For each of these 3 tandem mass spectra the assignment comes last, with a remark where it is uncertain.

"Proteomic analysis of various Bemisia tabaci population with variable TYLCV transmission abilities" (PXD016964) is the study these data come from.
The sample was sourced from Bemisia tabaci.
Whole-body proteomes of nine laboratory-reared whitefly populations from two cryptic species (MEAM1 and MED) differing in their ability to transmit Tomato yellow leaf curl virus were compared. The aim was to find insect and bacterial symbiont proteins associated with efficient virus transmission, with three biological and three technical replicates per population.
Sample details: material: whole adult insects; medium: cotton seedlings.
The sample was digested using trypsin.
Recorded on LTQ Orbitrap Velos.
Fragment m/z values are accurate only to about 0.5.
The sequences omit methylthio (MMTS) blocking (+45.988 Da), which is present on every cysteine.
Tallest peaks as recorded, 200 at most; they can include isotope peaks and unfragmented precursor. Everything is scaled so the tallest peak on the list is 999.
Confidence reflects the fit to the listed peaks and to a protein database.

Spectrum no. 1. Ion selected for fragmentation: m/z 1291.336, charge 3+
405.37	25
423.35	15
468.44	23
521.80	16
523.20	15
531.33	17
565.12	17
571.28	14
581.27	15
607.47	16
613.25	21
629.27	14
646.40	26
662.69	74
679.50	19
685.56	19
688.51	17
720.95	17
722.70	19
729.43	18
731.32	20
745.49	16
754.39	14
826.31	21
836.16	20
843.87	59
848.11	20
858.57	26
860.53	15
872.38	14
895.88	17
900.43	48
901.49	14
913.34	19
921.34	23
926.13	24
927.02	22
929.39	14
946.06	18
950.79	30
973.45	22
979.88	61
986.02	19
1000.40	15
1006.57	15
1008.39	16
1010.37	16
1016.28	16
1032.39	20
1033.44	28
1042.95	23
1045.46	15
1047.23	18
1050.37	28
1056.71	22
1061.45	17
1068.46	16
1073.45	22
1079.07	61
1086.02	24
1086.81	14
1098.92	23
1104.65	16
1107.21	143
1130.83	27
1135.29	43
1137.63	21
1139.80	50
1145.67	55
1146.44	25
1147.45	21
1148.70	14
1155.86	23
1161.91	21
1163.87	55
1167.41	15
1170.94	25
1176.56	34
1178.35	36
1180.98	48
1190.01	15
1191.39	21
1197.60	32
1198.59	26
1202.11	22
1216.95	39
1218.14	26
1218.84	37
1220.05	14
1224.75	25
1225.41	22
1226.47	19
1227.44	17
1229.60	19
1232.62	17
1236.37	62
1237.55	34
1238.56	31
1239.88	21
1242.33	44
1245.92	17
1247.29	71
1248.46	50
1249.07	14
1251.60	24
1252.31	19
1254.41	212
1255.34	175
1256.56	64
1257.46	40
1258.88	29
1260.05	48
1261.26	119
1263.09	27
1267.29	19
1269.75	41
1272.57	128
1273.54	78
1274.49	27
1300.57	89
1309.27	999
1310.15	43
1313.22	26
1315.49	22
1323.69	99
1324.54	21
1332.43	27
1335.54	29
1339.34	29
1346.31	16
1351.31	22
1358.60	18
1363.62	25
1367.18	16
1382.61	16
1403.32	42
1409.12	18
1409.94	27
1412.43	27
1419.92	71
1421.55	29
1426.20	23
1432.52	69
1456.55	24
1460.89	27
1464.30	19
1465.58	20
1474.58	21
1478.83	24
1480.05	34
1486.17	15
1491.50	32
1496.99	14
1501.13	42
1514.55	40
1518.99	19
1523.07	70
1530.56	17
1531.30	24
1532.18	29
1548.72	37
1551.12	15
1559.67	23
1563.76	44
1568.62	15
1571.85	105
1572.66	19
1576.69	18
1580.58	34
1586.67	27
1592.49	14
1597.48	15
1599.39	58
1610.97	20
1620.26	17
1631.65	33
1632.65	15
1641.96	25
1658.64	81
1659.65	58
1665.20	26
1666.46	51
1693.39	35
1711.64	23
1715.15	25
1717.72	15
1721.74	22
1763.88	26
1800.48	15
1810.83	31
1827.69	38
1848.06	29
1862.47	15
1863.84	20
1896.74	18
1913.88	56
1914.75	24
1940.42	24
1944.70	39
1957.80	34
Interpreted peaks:
y22++ 1107.21
b13 1254.41
b13 isotope 1255.34
y26-NH3++ or y26-H2O++ 1300.57
y26++ 1309.27
y13 1323.69
y13 isotope 1324.54
y31++ 1571.85
b17 1658.64
b17 isotope 1659.65
y17 1763.88
b20 1913.88
b20 isotope 1914.75
y19 1957.80
Peptide candidates:
1. TETAPASAPAEEVPPPLPASPPPTEIPSPTPVAPSETIK picked at isotope +1 (prob. 90%)
Monoisotopic mass: 3869.9826 Da
Protein match: Uncharacterized protein (BEMITA_LOCUS14304, A0A9P0CFS5)

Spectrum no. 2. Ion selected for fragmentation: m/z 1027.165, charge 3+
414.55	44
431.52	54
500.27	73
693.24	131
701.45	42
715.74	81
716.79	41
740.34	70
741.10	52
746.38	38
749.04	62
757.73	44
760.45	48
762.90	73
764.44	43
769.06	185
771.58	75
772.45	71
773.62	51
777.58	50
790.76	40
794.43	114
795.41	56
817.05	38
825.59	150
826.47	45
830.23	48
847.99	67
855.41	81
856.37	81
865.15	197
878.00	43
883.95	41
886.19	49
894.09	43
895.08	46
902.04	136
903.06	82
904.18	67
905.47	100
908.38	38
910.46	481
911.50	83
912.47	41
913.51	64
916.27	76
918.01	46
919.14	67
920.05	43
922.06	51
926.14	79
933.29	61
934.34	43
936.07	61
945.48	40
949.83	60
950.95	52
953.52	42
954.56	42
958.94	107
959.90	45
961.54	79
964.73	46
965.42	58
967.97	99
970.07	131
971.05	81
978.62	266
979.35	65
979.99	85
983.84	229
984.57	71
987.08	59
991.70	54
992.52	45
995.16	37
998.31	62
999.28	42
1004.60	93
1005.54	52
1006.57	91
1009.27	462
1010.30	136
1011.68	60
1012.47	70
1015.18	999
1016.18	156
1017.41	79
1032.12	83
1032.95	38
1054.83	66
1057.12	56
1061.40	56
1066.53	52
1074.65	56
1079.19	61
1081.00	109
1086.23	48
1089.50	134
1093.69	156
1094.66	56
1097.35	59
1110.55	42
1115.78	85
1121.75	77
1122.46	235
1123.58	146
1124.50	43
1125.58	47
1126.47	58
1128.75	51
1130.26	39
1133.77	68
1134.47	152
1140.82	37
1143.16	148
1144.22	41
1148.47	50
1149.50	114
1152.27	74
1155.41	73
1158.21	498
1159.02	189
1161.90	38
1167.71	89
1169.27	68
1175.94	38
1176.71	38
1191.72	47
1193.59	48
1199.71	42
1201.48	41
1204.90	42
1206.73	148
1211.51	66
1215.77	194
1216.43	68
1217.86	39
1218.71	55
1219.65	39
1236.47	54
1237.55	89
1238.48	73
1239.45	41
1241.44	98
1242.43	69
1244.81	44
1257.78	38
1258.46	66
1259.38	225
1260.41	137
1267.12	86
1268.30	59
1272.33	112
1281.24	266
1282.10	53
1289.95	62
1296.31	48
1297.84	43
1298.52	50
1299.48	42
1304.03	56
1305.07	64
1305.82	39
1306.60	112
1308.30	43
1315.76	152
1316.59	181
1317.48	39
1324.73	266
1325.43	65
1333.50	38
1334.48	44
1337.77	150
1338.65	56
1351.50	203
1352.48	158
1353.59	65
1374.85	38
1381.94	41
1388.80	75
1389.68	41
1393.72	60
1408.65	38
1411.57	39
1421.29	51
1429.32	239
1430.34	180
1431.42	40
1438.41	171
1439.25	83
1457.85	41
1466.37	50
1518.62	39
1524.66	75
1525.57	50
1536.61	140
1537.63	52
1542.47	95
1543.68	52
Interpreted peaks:
y6 693.24
y14++ 769.06
y7 794.43
y7 isotope 795.41
y15++ 825.59
b16-H2O++ 855.41
y17++ 910.46
y18++ 967.97
b18-H2O++ 970.07
y27+++ 983.84
y9 1009.27
y9 isotope 1010.30
y19++ 1032.12
y20++ 1089.50
y10 1122.46
y10 isotope 1123.58
b21++ 1143.16
y21++ 1158.21
y22++ 1215.77
y11 1237.55
y11 isotope 1238.48
b11-H2O 1241.44
b11 1259.38
b11 isotope 1260.41
b23++ 1267.12
y23++ 1281.24
b24++ 1324.73
y24++ 1337.77
y12 1351.50
y12 isotope 1352.48
b13 or b26-H2O++ 1429.32
y14 1536.61
y14 isotope 1537.63
b14 1542.47
Peptide candidates:
1. EGFALMDHDKDGIIGKNDLSQTFDQVGK picked at isotope +1 (prob. 99%)
Monoisotopic mass: 3077.4764 Da
Protein match: EF-hand domain-containing protein (BEMITA_LOCUS13021, A0A9P0FA61)

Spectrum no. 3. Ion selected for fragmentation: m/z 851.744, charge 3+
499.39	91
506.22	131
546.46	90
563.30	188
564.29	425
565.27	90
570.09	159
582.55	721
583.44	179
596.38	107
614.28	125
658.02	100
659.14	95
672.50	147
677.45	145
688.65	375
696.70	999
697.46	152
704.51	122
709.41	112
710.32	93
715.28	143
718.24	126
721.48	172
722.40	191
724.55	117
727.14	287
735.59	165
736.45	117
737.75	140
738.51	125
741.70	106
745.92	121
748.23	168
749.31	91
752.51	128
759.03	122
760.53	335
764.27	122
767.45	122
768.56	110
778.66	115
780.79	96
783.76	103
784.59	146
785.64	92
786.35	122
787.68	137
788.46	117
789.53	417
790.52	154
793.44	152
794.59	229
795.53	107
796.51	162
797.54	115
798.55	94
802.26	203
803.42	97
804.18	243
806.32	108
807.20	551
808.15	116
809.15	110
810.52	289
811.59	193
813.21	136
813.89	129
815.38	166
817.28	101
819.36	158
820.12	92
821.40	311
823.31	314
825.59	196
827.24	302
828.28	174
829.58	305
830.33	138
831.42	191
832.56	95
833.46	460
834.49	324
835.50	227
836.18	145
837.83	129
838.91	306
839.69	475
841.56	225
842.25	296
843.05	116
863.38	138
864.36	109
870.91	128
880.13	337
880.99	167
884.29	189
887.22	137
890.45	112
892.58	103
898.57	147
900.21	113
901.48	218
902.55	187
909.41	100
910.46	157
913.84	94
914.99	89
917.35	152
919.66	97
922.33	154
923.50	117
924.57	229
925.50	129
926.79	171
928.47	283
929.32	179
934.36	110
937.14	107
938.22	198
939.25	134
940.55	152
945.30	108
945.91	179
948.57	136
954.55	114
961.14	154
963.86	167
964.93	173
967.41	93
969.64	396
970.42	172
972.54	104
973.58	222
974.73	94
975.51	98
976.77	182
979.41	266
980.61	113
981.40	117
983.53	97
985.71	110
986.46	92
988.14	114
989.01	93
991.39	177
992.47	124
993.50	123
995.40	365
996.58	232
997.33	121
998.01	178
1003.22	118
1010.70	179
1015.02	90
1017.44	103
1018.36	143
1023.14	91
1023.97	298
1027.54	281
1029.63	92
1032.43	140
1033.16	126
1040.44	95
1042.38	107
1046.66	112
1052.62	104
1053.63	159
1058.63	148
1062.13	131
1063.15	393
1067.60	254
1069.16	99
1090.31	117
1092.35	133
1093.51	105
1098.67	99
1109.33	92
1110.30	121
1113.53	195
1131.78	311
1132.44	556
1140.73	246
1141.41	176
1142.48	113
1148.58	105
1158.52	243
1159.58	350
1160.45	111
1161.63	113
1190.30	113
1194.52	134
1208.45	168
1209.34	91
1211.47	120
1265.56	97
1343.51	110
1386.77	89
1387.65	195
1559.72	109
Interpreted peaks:
y4 506.22
y5 563.30
b7 614.28
y7 793.44
b18++ 807.20
b11 924.57
b11 isotope 925.50
y8 940.55
b21++ 995.40
y21++ 1063.15
y11 1211.47
Peptide candidates:
1. GVVATADPAAAFNGVEAAFMVGSM(ox)PR picked at isotope +1 (prob. 55%)